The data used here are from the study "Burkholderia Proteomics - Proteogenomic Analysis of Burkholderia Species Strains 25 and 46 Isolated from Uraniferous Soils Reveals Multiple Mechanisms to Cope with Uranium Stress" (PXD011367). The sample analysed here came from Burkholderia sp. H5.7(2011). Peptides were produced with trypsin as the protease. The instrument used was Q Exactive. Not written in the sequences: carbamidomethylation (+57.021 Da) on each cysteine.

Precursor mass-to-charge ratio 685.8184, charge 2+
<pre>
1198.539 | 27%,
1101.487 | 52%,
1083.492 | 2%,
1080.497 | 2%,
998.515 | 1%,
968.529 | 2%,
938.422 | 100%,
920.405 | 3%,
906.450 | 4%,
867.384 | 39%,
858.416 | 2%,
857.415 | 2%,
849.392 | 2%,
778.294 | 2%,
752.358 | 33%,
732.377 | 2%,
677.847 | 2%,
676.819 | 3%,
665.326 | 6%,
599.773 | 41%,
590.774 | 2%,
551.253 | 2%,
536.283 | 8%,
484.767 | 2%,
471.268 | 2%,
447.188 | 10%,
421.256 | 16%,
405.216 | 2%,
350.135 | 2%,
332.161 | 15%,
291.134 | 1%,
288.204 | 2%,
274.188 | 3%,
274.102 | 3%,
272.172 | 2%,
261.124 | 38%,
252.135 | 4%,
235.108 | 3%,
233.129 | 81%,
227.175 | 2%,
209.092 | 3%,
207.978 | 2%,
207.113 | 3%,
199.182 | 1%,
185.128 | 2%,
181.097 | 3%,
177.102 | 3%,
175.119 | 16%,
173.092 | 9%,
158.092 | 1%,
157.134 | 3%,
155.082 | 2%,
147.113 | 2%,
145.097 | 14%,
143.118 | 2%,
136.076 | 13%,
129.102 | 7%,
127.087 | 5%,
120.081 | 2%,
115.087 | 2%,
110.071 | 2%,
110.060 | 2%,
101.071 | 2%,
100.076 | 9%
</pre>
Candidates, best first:
  ATPYADSDEFVR (95%)
Mods: none
Molecular formula: C60H87N15O22
Calculated monoisotopic mass: 1369.6150 Da
Intensity explained: 84%
Cleavages seen: 9 of 11
Source protein: Phosphoenolpyruvate carboxylase (ppc, A0AA40RDE0)
Fragment assignments:
<pre>
1198.539 | 27% = y10,
1101.487 | 52% = y9,
1083.492 | 2% = ?,
1080.497 | 2% = ?,
998.515 | 1% = ?,
968.529 | 2% = ?,
938.422 | 100% = y8,
920.405 | 3% = y8-H2O,
906.450 | 4% = ?,
867.384 | 39% = y7,
858.416 | 2% = ?,
857.415 | 2% = ?,
849.392 | 2% = ?,
778.294 | 2% = ?,
752.358 | 33% = y6,
732.377 | 2% = ?,
677.847 | 2% = ?,
676.819 | 3% = ?,
665.326 | 6% = y5,
599.773 | 41% = y10²⁺,
590.774 | 2% = ?,
551.253 | 2% = ?,
536.283 | 8% = ?,
484.767 | 2% = ?,
471.268 | 2% = ?,
447.188 | 10% = PYAD internal,
421.256 | 16% = y3,
405.216 | 2% = ?,
350.135 | 2% = YAD internal,
332.161 | 15% = PYA internal,
291.134 | 1% = ?,
288.204 | 2% = ?,
274.188 | 3% = y2,
274.102 | 3% = ADS internal,
272.172 | 2% = ?,
261.124 | 38% = PY internal,
252.135 | 4% = b3-H2O,
235.108 | 3% = YA internal,
233.129 | 81% = PY-CO internal,
227.175 | 2% = ?,
209.092 | 3% = ?,
207.978 | 2% = ?,
207.113 | 3% = YA-CO internal,
199.182 | 1% = ?,
185.128 | 2% = ?,
181.097 | 3% = ?,
177.102 | 3% = ?,
175.119 | 16% = y1,
173.092 | 9% = b2,
158.092 | 1% = y1-NH3,
157.134 | 3% = ?,
155.082 | 2% = b2-H2O,
147.113 | 2% = ?,
145.097 | 14% = a2,
143.118 | 2% = ?,
136.076 | 13% = Y immonium,
129.102 | 7% = ?,
127.087 | 5% = ?,
120.081 | 2% = F immonium,
115.087 | 2% = ?,
110.071 | 2% = ?,
110.060 | 2% = ?,
101.071 | 2% = ?,
100.076 | 9% = ?
</pre>